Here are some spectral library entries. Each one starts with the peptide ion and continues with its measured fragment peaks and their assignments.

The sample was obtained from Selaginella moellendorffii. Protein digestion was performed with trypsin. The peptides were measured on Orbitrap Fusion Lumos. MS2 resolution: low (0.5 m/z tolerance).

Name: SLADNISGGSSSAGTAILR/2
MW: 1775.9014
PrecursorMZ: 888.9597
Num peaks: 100
288.33 4 y(2)
401.28 5
472.47 9 y(4)
569.46 6
573.62 7 y(5)
579.49 6
593.46 4
596.47 9 b(6)-H2O
597.42 20 b(6)-NH3
598.42 4 b(6)-NH3+i
614.53 12 b(6)
615.48 8
630.57 24 y(6)
631.59 9 y(6)+i
666.54 6
683.51 4 b(7)-H2O
684.51 6 b(7)-NH3
685.55 5
696.17 5 y(15)(2+)
701.53 19 b(7) or y(7)
702.53 12
741.37 4
744.83 4
753.75 9 y(16)(2+)
758.58 5 b(8)
759.64 16
780.83 8
782.41 17
783.21 36
788.79 25 y(8)
789.73 15 y(8)+i
815.74 5 b(9)
816.66 4
834.60 4
836.46 4
838.87 4
848.03 4
849.84 5
850.96 6
851.73 4
857.18 7
858.78 7
861.83 6
862.71 12
866.72 4
867.60 4
868.45 7
869.96 5
870.93 15
871.73 39
872.72 5
874.36 7
875.74 31 y(9)
876.73 14 y(9)+i
877.63 6
880.00 15 parent-H2O(2+)
880.84 14
954.60 4
956.76 4
962.83 12 y(10)
963.77 9 y(10)+i
971.52 4
1011.91 5
1019.78 23 y(11)
1020.84 11 y(11)+i
1024.98 5
1058.84 11
1059.79 4
1076.79 48 y(12)
1077.77 29 y(12)+i
1078.85 10
1081.24 5
1129.77 4 b(13)-H2O
1130.72 6 b(13)-NH3
1131.91 5 b(13)-NH3+i
1145.97 7
1146.90 6
1147.75 10 b(13)
1148.75 5 b(13)+i
1163.81 100 y(13)
1164.83 83 y(13)+i
1165.79 20
1166.61 4
1169.85 4
1183.79 9
1184.80 7
1277.02 11 y(14)
1277.90 9 y(14)+i
1305.91 5 b(15)
1358.90 5 b(16)-H2O
1378.82 4
1390.94 7 y(15)
1391.92 6 y(15)+i
1473.02 6
1490.03 5 b(17)
1491.05 5 b(17)+i
1505.95 7 y(16)
1507.01 5 y(16)+i
1603.12 5 b(18)
1604.21 6
P(correct): 0.99

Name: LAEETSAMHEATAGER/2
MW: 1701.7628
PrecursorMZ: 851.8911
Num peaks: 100
571.40 12
580.47 8
604.49 18 y(6)
606.10 12
612.74 11
631.16 25
639.46 8
646.45 13
657.56 9
683.48 12
684.52 10
685.45 9
686.77 14
687.66 14
695.72 9
701.56 9
702.50 15 b(7)
703.57 62
707.95 9
730.98 8
733.53 34 y(7)
734.64 11 y(7)+i
750.87 12
756.29 12
760.25 47 y(14)(2+)
761.04 10
773.02 8
774.60 22
803.56 23
808.16 25
810.73 19
811.47 28
813.17 9
813.97 17
815.55 25 b(8)-H2O
816.74 15 b(8)-H2O+i
817.69 9
818.44 22
819.95 25
821.04 22
822.23 9
823.39 12
824.65 24
825.47 29
826.49 15
828.73 27
829.71 26
830.78 23
832.27 8
833.69 44 b(8)
834.69 100
835.65 21
836.78 25
837.93 14
838.79 9
840.63 12
841.47 21
843.35 99 parent-H2O(2+)
844.02 14
870.58 48 y(8)
871.63 34 y(8)+i
872.63 12
873.92 11
875.59 15
928.61 11
930.63 9
943.75 8
946.18 20
970.79 15 b(9)
971.81 9 b(9)+i
983.77 25
984.79 14
986.72 13
999.04 8
1001.76 76 y(9)
1002.73 33 y(9)+i
1003.76 60
1004.96 18
1007.68 17
1040.51 9
1059.67 9
1072.76 27 y(10)
1073.92 39
1074.79 32
1082.97 9
1099.65 19 b(10)
1100.76 12 b(10)+i
1102.85 9
1141.43 10
1145.80 17
1159.73 42 y(11)
1160.96 21
1228.80 16
1260.94 30 y(12)
1261.77 13 y(12)+i
1271.90 11 b(12)
1273.31 10
1285.22 12
1288.20 9
1390.80 10
P(correct): 0.99

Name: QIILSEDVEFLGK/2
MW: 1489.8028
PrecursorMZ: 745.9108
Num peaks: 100
377.38 6
462.36 4
490.39 5
555.56 5 b(5)
573.47 19
574.53 6
589.37 4
593.40 3 y(5)
605.09 4
616.72 3
625.50 5
637.22 6
638.66 3
643.89 9
644.57 4
650.16 5
654.63 5
659.79 6
664.23 4
671.14 3
674.72 4
675.58 5 y(6)-NH3
677.64 4
680.62 4
686.57 6
687.55 4
689.65 4
703.27 9
708.43 4
710.60 5
712.63 15
713.46 7
714.59 6
715.67 4
719.08 26
723.38 4
724.43 9
725.37 4
727.73 12
728.57 18
729.72 6
731.06 5
731.99 5
733.40 10
734.58 26
736.06 17
737.17 100 parent-H2O(2+)
738.12 7
759.17 20
760.15 8
761.45 5
765.20 4
769.66 5
770.89 4
782.69 5 b(7)-NH3
802.85 13
803.53 7
807.68 6 y(7)
815.74 11
833.41 7
844.71 3
858.10 4
865.10 20
865.77 20
869.72 4
879.55 4
880.61 3
881.66 5 b(8)-NH3
889.94 5
908.68 6
914.33 4
917.50 4
921.93 22
922.75 5
933.56 4
934.63 7
935.74 5
936.77 10 y(8)
937.64 4 y(8)+i
955.38 6
972.20 5
976.96 4
977.79 3
985.92 40
986.80 4
988.87 4
1011.59 5
1012.57 7
1022.77 10
1023.71 24 y(9)
1024.69 11 y(9)+i
1030.81 4
1119.39 4
1136.79 13 y(10)
1137.81 6 y(10)+i
1178.86 4
1249.98 15 y(11)
1250.99 9 y(11)+i
1270.96 4
1287.89 4 b(11)
P(correct): 0.98